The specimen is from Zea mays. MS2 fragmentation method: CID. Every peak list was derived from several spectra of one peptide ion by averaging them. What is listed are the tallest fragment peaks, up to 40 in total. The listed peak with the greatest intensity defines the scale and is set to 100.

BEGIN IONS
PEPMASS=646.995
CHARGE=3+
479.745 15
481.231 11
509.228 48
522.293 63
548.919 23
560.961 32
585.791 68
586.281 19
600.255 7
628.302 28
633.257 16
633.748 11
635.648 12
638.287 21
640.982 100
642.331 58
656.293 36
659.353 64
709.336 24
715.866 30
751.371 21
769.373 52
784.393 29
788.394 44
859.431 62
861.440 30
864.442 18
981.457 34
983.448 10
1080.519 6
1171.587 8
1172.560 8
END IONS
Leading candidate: EELHFLPDVAEHFLSR, near certain
Modified residues: none | Bonds covered: 10 of 15 | Order not shown by the fragments: P7-D8, F13-R16
Assignments: precursor-H2O+++ (640.982), y10++ (585.791), y5 (659.353), y4 (522.293), y7 (859.431), y11++ (642.331), b6 (769.373), b4 (509.228), y6 (788.394), b5 (656.293), b8 (981.457), y14+++ (560.961), y12++ (715.866), y13++ (784.393), a5 (628.302), b12++ (709.336), b6-H2O (751.371), b5-H2O (638.287), a4 (481.231), b9 (1080.519)